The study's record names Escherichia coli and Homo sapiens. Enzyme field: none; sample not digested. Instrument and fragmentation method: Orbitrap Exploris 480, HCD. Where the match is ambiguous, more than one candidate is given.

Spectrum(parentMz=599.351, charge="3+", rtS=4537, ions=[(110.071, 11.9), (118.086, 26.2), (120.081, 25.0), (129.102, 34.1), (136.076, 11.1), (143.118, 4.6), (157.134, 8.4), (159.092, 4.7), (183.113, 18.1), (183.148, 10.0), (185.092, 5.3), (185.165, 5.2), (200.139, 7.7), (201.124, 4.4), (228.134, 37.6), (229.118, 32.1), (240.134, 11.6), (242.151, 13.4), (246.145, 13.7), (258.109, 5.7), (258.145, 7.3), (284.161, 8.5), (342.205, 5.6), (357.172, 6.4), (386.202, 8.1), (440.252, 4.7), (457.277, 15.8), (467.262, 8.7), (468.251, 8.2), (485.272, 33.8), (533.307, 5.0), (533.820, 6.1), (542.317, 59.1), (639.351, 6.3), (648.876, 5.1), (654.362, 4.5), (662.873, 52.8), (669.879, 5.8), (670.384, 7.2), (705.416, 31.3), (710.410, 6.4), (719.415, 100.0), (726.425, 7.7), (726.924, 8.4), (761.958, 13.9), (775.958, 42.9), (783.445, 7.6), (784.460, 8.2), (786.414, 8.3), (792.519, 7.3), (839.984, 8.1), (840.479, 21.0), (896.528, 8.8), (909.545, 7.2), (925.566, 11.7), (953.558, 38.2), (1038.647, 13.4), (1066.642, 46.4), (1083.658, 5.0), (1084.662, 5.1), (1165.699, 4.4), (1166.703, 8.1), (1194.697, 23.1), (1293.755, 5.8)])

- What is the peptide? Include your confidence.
  KEQVPGFTPRLAILQV (confident, 99%)

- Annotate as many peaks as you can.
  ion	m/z
y1	118.086
imm. F	120.081
b3-NH3++	185.092
y2-H2O	228.134
y2-NH3	229.118
b2-H2O	240.134
int LQ	242.151
y2	246.145
int EQ	258.109
b2	258.145
y3-NH3	342.205
b3	386.202
a4	457.277
b4-H2O	467.262
b4	485.272
b6	639.351
b12-NH3++	654.362
b12++	662.873
b13-H2O++	710.410
b13++	719.415
b14++	775.958
b7	786.414
b15++	839.984